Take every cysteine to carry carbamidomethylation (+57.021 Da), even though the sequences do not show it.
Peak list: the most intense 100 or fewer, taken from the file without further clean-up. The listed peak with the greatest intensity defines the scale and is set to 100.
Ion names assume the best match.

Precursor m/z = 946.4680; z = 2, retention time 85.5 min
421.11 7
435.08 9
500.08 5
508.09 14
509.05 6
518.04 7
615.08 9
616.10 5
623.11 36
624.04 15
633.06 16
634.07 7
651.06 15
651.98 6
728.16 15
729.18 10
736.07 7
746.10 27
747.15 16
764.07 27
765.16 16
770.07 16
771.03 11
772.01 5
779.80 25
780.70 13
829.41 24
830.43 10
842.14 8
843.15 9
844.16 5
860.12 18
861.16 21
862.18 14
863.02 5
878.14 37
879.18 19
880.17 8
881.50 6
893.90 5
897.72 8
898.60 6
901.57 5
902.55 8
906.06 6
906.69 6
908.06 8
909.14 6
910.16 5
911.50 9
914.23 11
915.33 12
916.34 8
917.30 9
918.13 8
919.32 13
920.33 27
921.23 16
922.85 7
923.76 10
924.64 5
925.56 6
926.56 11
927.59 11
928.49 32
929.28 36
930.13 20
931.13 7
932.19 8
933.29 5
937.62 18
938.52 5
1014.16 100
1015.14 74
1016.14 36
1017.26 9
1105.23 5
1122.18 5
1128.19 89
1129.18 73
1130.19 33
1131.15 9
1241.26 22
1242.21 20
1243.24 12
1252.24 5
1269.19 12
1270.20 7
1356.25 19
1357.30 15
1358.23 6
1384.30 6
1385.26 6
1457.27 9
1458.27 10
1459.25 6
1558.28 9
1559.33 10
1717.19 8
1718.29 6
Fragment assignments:
- y(3) +FVR, 421.11
- y(5) +DS, 623.11
- y(6) +F, 770.07
- y(7) +F, 917.30
- y(8) +P, 1014.16
- y(9) +N, 1128.19
- y(10) +I, 1241.26
- y(11) +D, 1356.25
- y(12) +T, 1457.27
- y(13) +T, 1558.28
- y(13)++, 779.80
- y(14)++ +V, 829.41
- b(4), 435.08
- b(6) +TD, 651.06
- b(7) +I, 764.07
- b(8) +N, 878.14
- b(10) +PF, 1122.18
- b(11) +F, 1269.19
- b(12) +D, 1384.30
- b(5)-H2O, 518.04
- b(6)-H2O, 633.06
- b(7)-H2O, 746.10
- b(8)-H2O, 860.12
- b(8)-NH3, 861.16
- b(10)-NH3, 1105.23
- b(11)-NH3, 1252.24
- a(7), 736.07
- y(4) or a(5), 508.09
- y(5) isotope, 624.04
- b(6)-H2O isotope, 634.07
- b(6) isotope, 651.98
- b(7)-H2O isotope, 747.15
- b(7) isotope, 765.16
- b(8)-NH3 isotope, 862.18
- b(8) isotope, 879.18
- y(8) isotope, 1015.14
- y(9) isotope, 1129.18
- y(10) isotope, 1242.21
- b(11) isotope, 1270.20
- y(11) isotope, 1357.30
- b(12) isotope, 1385.26
Suggested sequence: SFVTTDINPFFDSFVR 99%
Mass error: +3.3 ppm | Matched intensity: 59% | Bond coverage: 12 of 15 | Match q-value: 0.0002 | Measured neutral mass: 1890.921 Da

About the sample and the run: The sample was digested using trypsin. Fragmentation was carried out by CID. MS2 resolution: low (0.5 m/z tolerance).